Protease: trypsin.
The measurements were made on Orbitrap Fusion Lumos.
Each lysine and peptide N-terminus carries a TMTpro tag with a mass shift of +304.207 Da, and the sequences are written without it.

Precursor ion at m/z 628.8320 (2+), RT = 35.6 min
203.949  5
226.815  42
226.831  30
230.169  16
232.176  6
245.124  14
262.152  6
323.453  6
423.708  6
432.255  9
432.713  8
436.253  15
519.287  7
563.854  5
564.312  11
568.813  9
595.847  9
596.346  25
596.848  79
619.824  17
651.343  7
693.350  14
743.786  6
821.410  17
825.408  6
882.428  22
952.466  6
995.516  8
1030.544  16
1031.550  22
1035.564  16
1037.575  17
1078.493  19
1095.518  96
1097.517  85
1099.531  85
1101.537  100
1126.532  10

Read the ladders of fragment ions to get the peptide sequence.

The precursor sits at m/z 628.8320 with charge 2+, so the neutral mass is 1255.649 Da.

The y series goes from the C-terminus, and its starting value is water plus a proton (19.018):
y2 262.152: +243.134 = possibly R + S (order not shown)
y4 432.255: +170.103 = possibly A + V, or G + L/I (order not shown)
y5 519.287: +87.032 = S
y7 693.350: +174.063 = possibly A + C, or S + S (order not shown)
y8 821.410: +128.060 = Q
Whole peptide (MH+) minus the last y ion: 435.25 = M with the terminal +304.21

b series (read from the N-terminus; start 1.007, a proton):
b1 436.253: +435.246 = M with the terminal +304.21
b2 564.312: +128.059 = Q
b3 651.343: +87.031 = S
b5 825.408: +174.065 = possibly A + C, or S + S (order not shown)
b6 882.428: +57.020 = G
b7 995.516: +113.088 = L/I
Remaining mass between the last b ion and MH+ - H2O: 243.13 = possibly R + S (order not shown)

Between the cleavages of b 651.343 and y 519.287, by the precursor mass: 87.03 = S

From these steps alone: MQSSSGL[gap 243.134]. L stands for leucine or isoleucine, which have the same mass.

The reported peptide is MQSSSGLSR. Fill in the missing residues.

243.134 Da is SR, whose residues add up to 243.133.
Calculated mass 1255.652 Da; observed 1255.649 Da.

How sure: 0.99
Peaks accounted for:
  262.152 y2
  432.255 y4
  519.287 y5
  693.350 y7
  821.410 y8
  436.253 b1
  564.312 b2
  651.343 b3
  825.408 b5
  882.428 b6
  995.516 b7
  245.124 y2-NH3
  619.824 parent-H2O^2